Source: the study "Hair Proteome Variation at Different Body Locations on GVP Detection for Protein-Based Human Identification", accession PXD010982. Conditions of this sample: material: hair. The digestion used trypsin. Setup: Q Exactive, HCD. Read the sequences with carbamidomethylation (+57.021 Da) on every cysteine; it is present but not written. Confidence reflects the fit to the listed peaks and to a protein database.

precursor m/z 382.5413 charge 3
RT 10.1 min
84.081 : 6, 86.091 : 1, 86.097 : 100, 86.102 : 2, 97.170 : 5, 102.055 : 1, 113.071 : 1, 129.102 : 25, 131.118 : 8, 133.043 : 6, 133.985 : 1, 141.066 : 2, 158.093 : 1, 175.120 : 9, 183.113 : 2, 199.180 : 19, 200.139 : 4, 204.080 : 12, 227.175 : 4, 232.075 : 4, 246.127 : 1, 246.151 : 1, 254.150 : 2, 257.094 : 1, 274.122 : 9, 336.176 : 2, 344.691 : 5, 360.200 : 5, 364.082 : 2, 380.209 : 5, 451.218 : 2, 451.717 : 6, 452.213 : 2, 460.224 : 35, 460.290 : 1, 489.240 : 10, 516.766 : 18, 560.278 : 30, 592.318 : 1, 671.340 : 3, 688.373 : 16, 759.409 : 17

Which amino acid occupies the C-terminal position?
Residue: arginine (R).

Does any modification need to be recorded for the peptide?
No, there is none to report.

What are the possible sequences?
ILCAKAENAR (99%)

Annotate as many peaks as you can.
175.120 -> y1 | 360.200 -> y3 | 489.240 -> y4 | 560.278 -> y5 | 688.373 -> y6 | 344.691 -> y6++ | 759.409 -> y7 | 380.209 -> y7++ | 460.224 -> y8++ | 516.766 -> y9++ | 227.175 -> b2 | 158.093 -> y1-NH3 | 671.340 -> y6-NH3 | 336.176 -> y6-NH3++ | 451.218 -> y8-H2O++ | 199.180 -> a2 | 200.139 -> internal AK | 204.080 -> internal CA-CO | 232.075 -> internal CA | 246.127 -> internal LC-CO | 274.122 -> internal LC | 84.081 -> K-NH3 immonium | 86.097 -> L/I immonium | 102.055 -> E immonium | 133.043 -> C(cam) immonium

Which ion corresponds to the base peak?
The ion observed at m/z 86.097 is L/I immonium. It represents the immonium ion of leucine or isoleucine.

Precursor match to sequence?
The theoretical m/z is 382.5414, which gives an error of -0.2 ppm.

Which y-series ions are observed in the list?
y1, y3, y4, y5, y6, y7, y8 and y9.

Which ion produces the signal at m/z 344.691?
m/z 344.691 is y6++: the last 6 residues (KAENAR), charge 2+.